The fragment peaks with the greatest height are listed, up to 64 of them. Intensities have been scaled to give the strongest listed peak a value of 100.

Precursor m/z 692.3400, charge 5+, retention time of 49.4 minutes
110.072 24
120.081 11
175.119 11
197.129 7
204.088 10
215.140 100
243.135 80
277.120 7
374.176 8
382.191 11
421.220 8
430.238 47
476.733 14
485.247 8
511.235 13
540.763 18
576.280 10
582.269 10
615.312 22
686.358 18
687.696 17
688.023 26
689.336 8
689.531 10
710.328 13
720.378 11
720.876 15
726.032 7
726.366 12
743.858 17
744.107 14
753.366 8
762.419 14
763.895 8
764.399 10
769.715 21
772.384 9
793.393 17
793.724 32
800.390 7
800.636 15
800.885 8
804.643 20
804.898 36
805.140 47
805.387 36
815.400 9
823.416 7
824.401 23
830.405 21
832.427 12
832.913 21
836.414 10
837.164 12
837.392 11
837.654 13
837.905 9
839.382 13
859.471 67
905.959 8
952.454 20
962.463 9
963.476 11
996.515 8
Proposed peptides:
1. LEMIHEAQQAMDIHFHSPAFQHPPTEFIR | very high
PTMs: none | Chemical formula: C156H229N43O43S2 | Calculated monoisotopic mass: 3456.6496 Da | Matched intensity: 57% | Bonds covered: 16 of 28 | Protein's organism: Homo sapiens | Observed mass: 3456.664 Da
Fragment matches: immonium H 110.072; immonium F 120.081; y(1) 175.119; a(2) 215.140; b(2) 243.135; int(EF) 277.120; b(3) 374.176; int(MIH) 382.191; y(7)^2 430.238; b(8)^2 476.733; int(EMIH) 511.235; b(9)^2 540.763; b(10)^2 576.280; y(17)^3 687.696; y(12)^2 720.378; y(12)^2 isotope 720.876; y(18)^3 726.032; y(18)^3 isotope 726.366; b(6) 753.366; y(6) 762.419; y(13)^2 763.895; y(13)^2 isotope 764.399; y(19)^3 769.715; y(20)^3 793.393; y(20)^3 isotope 793.724; y(14)-18^2 823.416; b(7) 824.401; y(14)^2 832.427; y(7) 859.471; y(15)^2 905.959; b(8) 952.454

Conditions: In terms of species, the sample is from Homo sapiens. Acquired with HCD fragmentation.